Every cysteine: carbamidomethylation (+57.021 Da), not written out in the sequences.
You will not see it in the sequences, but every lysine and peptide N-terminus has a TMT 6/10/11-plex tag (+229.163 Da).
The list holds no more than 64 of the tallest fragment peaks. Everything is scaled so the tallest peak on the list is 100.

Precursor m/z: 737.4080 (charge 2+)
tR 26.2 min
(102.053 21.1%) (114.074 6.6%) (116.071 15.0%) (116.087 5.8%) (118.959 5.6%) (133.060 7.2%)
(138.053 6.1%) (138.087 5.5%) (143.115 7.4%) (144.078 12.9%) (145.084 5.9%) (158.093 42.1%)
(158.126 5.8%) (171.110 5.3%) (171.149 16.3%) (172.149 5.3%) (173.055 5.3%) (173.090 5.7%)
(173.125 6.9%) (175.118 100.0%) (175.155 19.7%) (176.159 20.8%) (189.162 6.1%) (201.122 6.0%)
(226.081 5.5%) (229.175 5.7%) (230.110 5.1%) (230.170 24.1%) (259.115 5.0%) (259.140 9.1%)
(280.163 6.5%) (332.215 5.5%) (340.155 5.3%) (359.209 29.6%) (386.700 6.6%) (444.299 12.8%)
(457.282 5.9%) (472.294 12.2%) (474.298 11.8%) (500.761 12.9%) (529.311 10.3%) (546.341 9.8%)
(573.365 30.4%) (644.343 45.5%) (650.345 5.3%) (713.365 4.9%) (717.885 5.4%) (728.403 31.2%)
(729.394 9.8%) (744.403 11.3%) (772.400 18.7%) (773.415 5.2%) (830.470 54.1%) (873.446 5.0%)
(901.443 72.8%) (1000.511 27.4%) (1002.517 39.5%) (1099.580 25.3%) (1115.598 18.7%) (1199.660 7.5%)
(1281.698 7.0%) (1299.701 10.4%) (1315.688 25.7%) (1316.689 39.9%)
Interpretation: ELGDQEVVVTR
How sure: 99%
Error: -1.6 ppm | Intensity explained: 63% | Bond coverage: 9 of 10 | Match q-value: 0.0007 | Observed mass: 1472.801 Da
Fragment ions:
* 175.118 = y1
* 474.298 = y4
* 573.365 = y5
* 830.470 = y7
* 1002.517 = y9
* 1115.598 = y10
* 359.209 = b1
* 472.294 = b2
* 529.311 = b3
* 644.343 = b4
* 772.400 = b5
* 901.443 = b6
* 1000.511 = b7
* 1099.580 = b8
* 1299.701 = b10
* 158.093 = y1-NH3
* 259.140 = y2-NH3
* 444.299 = a2
* 744.403 = a5
* 873.446 = a6
* 728.403 = precursor-H2O 2+
* 173.055 = internal GD
* 201.122 = internal VT
* 230.170 = intact tag

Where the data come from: Sample details: organism: Haematococcus pluvialis; material: extracellular vesicles from culture medium; treatment: high light (350 µmol/m2/s) and sodium acetate (45 mM) stress; extract: exosome protein extraction kit, tryptic peptides; method: TMT labelling, HPLC fractionation, LC-MS/MS. Cleavage enzyme: trypsin.